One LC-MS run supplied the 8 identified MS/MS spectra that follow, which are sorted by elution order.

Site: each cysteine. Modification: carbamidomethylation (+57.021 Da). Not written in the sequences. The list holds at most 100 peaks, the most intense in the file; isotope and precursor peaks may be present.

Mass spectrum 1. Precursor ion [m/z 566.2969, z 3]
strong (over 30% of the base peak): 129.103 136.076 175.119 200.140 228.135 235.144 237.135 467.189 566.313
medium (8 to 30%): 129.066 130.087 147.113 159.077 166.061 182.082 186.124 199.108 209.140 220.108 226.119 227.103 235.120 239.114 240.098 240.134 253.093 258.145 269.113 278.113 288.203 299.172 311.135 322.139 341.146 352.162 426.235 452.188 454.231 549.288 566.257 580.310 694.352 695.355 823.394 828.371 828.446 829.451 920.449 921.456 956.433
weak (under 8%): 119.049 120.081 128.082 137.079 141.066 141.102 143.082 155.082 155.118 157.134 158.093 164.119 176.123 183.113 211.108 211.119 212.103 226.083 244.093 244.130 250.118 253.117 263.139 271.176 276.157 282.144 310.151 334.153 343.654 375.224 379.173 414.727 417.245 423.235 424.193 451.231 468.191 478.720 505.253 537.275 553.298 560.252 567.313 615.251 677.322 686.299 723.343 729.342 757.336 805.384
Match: QQALNEGKPENIVEK
Confidence in the match: 90%
Other contenders: none
PTMs: none
Chemical formula: C72H121N21O26
Backbone bonds with an ion: 4 of 14
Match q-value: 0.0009
Protein: Elongation factor Ts (tsf, P64054)
Peak identities: 129.103: y1-H2O; 130.087: y1-NH3; 147.113: y1; 239.114: b2-H2O; 240.098: b2-NH3; 258.145: y2-H2O; 276.157: y2; 310.151: b3-H2O; 311.135: b3-NH3; 375.224: y3; 414.727: y7 2+; 423.235: b4-H2O; 537.275: b5-H2O; 723.343: b7-H2O; 828.446: y7; 829.451: y7 13C

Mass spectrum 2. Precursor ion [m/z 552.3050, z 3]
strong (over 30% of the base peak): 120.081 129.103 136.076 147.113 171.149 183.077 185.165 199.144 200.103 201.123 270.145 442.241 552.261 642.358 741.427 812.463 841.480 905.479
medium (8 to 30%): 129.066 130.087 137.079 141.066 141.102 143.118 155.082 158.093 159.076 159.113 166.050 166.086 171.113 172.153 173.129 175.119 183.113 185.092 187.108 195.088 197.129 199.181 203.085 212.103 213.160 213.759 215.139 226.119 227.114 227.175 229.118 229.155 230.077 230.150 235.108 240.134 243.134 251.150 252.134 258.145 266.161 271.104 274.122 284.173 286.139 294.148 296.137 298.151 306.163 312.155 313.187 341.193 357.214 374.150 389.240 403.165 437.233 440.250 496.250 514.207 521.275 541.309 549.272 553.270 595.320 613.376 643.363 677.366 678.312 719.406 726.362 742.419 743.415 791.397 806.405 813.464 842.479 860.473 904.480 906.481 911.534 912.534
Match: IVGTAGGGMVAVTVTGHK
Confidence in the match: 99%
Other contenders: none
PTMs: none
Chemical formula: C71H123N21O22S
Backbone bonds with an ion: 10 of 17
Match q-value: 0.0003
Protein: Nucleoid-associated protein SAV0479 (SAV0479, P67262)
Peak identities: 129.103: y1-H2O; 130.087: y1-NH3; 147.113: y1; 185.165: a2; 213.160: b2; 240.134: int(VGT-H2O); 258.145: int(VGT); 266.161: y2-H2O; 284.173: y2; 296.137: int(TGH); 341.193: y3; 442.241: y4; 541.309: y5; 595.320: b8-H2O; 642.358: y6; 643.363: y6 13C; 726.362: b9-H2O; 741.427: y7; 812.463: y8; 813.464: y8 13C; 911.534: y9; 912.534: y9 13C

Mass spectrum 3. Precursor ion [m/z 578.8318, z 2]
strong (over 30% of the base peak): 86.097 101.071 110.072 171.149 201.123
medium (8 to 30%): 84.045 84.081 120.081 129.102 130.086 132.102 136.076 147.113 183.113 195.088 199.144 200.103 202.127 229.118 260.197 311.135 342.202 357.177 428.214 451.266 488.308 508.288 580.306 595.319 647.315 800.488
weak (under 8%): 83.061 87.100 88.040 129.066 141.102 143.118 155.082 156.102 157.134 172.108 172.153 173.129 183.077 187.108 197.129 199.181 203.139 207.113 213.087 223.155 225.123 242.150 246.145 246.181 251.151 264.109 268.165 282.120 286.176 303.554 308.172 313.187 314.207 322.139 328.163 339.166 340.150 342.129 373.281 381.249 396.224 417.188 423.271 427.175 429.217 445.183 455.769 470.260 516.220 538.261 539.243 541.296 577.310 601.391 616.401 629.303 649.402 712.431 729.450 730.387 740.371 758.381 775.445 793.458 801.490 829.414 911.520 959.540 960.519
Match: DLQAQIDILK
Confidence in the match: 99%
Other contenders: none
PTMs: none
Chemical formula: C51H89N13O17
Backbone bonds with an ion: 8 of 9
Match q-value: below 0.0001
Peak identities: 84.045: Imm-Q-NH3; 84.081: Imm-K-NH3; 86.097: Imm-L/I; 87.100: Imm-L/I 13C; 88.040: a1; 101.071: Imm-Q; 129.102: y1-H2O; 130.086: y1-NH3; 147.113: y1; 201.123: a2; 202.127: a2 13C; 229.118: b2; 260.197: y2; 313.187: int(LQA); 328.163: int(QAQ); 339.166: b3-H2O; 340.150: b3-NH3; 342.202: int(IDI); 357.177: b3; 373.281: y3; 428.214: b4; 429.217: b4 13C; 455.769: y8-H2O 2+; 470.260: int(QIDI); 488.308: y4; 538.261: b5-H2O; 539.243: b5-NH3; 601.391: y5; 712.431: y6-NH3; 729.450: y6; 800.488: y7; 801.490: y7 13C; 911.520: y8-NH3

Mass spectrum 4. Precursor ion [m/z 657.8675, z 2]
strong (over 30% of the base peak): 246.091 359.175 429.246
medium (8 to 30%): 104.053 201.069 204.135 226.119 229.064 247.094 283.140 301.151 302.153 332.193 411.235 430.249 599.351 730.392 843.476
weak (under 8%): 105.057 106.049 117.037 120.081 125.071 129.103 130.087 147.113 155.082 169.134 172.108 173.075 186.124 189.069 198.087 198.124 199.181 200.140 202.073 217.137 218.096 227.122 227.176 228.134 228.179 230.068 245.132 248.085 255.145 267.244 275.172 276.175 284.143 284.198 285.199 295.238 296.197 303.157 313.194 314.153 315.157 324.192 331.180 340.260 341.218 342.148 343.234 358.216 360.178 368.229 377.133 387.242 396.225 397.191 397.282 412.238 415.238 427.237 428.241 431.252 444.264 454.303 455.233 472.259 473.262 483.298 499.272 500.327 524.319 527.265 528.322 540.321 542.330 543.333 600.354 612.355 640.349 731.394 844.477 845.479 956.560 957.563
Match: MNIILMGLPGAGK
Confidence in the match: 99%
Other contenders: none
PTMs: none
Chemical formula: C58H103N15O15S2
Backbone bonds with an ion: 11 of 12
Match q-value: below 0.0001
Protein: Adenylate kinase (adk, P65201)
Peak identities: 104.053: Imm-M; 105.057: Imm-M 13C; 129.103: y1-H2O; 130.087: y1-NH3; 147.113: y1; 155.082: int(PG); 186.124: y2-H2O; 189.069: int(MG); 199.181: int(II-CO); 200.140: int(NI-CO); 204.135: y2; 217.137: int(LM-CO); 218.096: a2; 226.119: int(PGA); 227.122: int(PGA) 13C; 227.176: int(II); 228.134: int(NI); 228.179: int(II) 13C; 229.064: b2-NH3; 230.068: b2-NH3 13C; 245.132: int(LM); 246.091: b2; 247.094: b2 13C; 275.172: y3; 276.175: y3 13C; 283.140: int(PGAG); 284.143: int(PGAG) 13C; 302.153: int(LMG); 303.157: int(LMG) 13C; 331.180: a3; 332.193: y4; 340.260: int(IIL); 341.218: int(NII); 342.148: b3-NH3; 358.216: int(ILM); 359.175: b3; 360.178: b3 13C; 415.238: int(ILMG); 429.246: y5; 430.249: y5 13C; 431.252: y5 13C2; 444.264: a4; 454.303: int(NIIL); 455.233: b4-NH3; 472.259: b4; 473.262: b4 13C; 542.330: y6; 543.333: y6 13C; 599.351: y7; 600.354: y7 13C; 730.392: y8; 731.394: y8 13C; 843.476: y9; 844.477: y9 13C; 845.479: y9 13C2; 956.560: y10; 957.563: y10 13C

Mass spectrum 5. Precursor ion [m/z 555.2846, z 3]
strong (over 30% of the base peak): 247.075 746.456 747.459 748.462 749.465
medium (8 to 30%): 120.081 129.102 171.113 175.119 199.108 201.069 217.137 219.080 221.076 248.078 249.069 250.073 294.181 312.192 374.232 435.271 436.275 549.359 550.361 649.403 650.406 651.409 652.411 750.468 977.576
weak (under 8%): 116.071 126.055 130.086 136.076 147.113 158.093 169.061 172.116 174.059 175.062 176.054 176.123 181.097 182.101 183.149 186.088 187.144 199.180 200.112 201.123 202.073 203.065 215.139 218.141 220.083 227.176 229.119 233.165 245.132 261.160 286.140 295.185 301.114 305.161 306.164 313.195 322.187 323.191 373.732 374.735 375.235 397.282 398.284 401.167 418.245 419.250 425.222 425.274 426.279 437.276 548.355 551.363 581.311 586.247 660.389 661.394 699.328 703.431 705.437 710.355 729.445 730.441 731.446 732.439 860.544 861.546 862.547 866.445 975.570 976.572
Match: NADLGDIVGVEGVMFK
Confidence in the match: 90%
Other contenders: none
PTMs: none
Chemical formula: C73H118N18O24S
Backbone bonds with an ion: 10 of 15
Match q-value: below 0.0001
Peak identities: 120.081: Imm-F; 129.102: y1-H2O; 130.086: y1-NH3; 147.113: y1; 158.093: a2; 169.061: b2-NH3; 186.088: b2; 294.181: y2; 295.185: y2 13C; 301.114: b3; 425.222: y3; 581.311: y5; 586.247: b6; 699.328: b7; 710.355: y6; 866.445: y8

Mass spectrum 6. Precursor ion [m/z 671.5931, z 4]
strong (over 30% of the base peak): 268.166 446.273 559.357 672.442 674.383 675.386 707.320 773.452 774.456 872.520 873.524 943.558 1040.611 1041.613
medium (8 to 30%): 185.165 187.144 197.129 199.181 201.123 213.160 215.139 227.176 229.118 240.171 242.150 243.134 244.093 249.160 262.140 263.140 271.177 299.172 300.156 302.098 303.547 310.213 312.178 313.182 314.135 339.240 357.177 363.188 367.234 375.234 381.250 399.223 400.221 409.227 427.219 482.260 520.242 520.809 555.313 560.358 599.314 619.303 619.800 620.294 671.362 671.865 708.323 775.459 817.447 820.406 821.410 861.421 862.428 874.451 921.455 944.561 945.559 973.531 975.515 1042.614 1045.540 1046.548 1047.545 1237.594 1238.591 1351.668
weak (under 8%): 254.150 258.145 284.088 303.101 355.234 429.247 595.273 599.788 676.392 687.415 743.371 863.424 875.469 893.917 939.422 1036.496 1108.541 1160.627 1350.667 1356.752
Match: LGQIMEGHLEEIIDALTLSEQTDK
Confidence in the match: 90%
Other contenders: none
PTMs: none
Chemical formula: C115H191N29O42S
Backbone bonds with an ion: 10 of 23
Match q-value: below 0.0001
Protein: Peptide chain release factor 1 (prfA, P66018)
Peak identities: 262.140: y2; 271.177: a3; 299.172: b3; 363.188: y3; 619.303: b11 2+; 619.800: b11 2+ 13C; 620.294: y5; 707.320: y6; 708.323: y6 13C; 820.406: y7; 821.410: y7 13C; 921.455: y8; 1108.541: b10; 1237.594: b11; 1238.591: b11 13C; 1350.667: b12; 1351.668: b12 13C
Likely also present: VILQDFTGVPAVVDLASLR, charge 3, m/z 671.72; its peaks: 213.160: b2; 375.234: y3; 446.273: y4; 559.357: y5; 674.383: y6; 773.452: y7; 817.447: b7; 872.520: y8; 943.558: y9; 973.531: b9; 1040.611: y10

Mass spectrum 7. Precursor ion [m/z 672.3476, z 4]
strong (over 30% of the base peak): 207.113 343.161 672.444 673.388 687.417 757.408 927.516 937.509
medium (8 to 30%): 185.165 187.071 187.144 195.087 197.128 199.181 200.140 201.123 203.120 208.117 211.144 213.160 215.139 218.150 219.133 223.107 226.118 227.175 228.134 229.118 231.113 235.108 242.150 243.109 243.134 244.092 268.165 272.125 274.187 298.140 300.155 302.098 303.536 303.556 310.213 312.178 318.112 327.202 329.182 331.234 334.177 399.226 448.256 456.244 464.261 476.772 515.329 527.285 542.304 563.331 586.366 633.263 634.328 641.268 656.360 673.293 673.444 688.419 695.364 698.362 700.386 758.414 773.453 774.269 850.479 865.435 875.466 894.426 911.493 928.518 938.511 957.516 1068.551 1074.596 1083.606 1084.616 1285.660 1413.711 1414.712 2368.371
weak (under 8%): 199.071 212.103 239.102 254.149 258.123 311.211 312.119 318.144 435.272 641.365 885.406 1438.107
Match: SFVMADLPGLIEGASDGVGLGHQFLR
Confidence in the match: 90%
Other contenders: none
PTMs: none
Chemical formula: C120H188N32O36S
Backbone bonds with an ion: 10 of 25
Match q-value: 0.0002
Protein: GTPase Obg (obg, Q99TK9)
Peak identities: 207.113: a2; 208.117: a2 13C; 228.134: int(GLG); 235.108: b2; 268.165: int(LPG); 272.125: int(DGV); 300.155: int(ADL); 318.112: int(MAD); 327.202: int(GVGL); 334.177: b3; 435.272: y3; 464.261: y8 2+; 542.304: y10 2+; 563.331: y4; 633.263: b6-H2O; 634.328: y12-H2O 2+; 698.362: y14-H2O 2+; 700.386: y5; 757.408: y6; 758.414: y6 13C; 927.516: y8; 928.518: y8 13C; 1083.606: y10; 1084.616: y10 13C; 1285.660: y12; 1413.711: y14; 1414.712: y14 13C

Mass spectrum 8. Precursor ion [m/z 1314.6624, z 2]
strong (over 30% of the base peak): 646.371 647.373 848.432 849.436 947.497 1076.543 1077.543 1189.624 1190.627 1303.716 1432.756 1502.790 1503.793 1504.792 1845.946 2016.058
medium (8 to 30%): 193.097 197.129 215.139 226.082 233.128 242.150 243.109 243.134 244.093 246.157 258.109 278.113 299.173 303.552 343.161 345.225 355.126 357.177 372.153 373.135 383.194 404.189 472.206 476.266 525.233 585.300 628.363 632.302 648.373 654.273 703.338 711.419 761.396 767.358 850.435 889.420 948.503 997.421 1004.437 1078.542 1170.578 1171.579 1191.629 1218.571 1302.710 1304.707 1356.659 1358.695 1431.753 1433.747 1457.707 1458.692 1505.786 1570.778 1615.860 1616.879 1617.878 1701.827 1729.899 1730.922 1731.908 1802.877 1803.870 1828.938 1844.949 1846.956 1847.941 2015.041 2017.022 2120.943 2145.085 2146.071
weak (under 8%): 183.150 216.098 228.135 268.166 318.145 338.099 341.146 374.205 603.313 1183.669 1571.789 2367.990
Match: IENQEGIDNIAEILEVSDGLMVAR
Confidence in the match: 99%
Other contenders: none
PTMs: none
Chemical formula: C111H186N30O41S
Backbone bonds with an ion: 18 of 23
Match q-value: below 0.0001
Protein: Pyruvate kinase (pyk, Q99TG5)
Peak identities: 215.139: a2; 243.134: b2; 246.157: y2; 299.173: int(NIA); 343.161: int(IDN); 345.225: y3; 357.177: b3; 372.153: int(ENQ); 476.266: y4; 646.371: y6; 647.373: y6 13C; 648.373: y6 13C2; 654.273: b6-NH3; 761.396: y7; 767.358: b7-NH3; 848.432: y8; 849.436: y8 13C; 850.435: y8 13C2; 947.497: y9; 948.503: y9 13C; 1076.543: y10; 1077.543: y10 13C; 1078.542: y10 13C2; 1189.624: y11; 1190.627: y11 13C; 1191.629: y11 13C2; 1302.710: y12; 1303.716: y12 13C; 1431.753: y13; 1432.756: y13 13C; 1502.790: y14; 1503.793: y14 13C; 1504.792: y14 13C2; 1505.786: y14 13C3; 1615.860: y15; 1729.899: y16; 1844.949: y17; 1845.946: y17 13C; 1846.956: y17 13C2; 2015.041: y19

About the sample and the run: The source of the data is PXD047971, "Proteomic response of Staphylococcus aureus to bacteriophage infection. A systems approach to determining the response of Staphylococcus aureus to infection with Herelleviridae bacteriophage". Taxonomy: Staphylococcus aureus. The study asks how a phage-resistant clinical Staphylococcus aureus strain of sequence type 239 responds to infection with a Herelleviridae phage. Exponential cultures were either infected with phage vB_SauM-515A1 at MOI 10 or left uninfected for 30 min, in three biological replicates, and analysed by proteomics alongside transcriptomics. Protease used: trypsin. MS instrument: Q Exactive HF.